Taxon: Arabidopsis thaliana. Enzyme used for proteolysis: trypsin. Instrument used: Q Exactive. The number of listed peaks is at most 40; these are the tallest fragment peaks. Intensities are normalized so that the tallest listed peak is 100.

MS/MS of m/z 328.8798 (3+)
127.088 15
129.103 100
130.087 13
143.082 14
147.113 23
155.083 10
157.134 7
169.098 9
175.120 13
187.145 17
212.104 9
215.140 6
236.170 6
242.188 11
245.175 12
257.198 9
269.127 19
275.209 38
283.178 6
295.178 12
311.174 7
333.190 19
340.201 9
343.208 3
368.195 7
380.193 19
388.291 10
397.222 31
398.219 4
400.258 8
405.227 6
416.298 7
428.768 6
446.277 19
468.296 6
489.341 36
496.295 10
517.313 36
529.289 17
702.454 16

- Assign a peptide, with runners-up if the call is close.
  1. KGPGGVTIKK: 0.99

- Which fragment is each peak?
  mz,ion
127.088,GP-CO internal
129.103,y1-H2O+
130.087,y1-NH3+
147.113,y1+
155.083,GP internal
169.098,b2-NH3+
187.145,TI-CO internal
212.104,GPG internal
215.140,TI internal
236.170,y4-H2O++
242.188,IK internal
245.175,y4++
257.198,y2-H2O+
269.127,GPGG internal
275.209,y2+
283.178,b3+
311.174,PGGV internal
340.201,b4+
380.193,b5-NH3+
388.291,y3+
397.222,b5+
400.258,y8++
428.768,y9++
468.296,a6+
489.341,y4+
496.295,b6+
702.454,y7+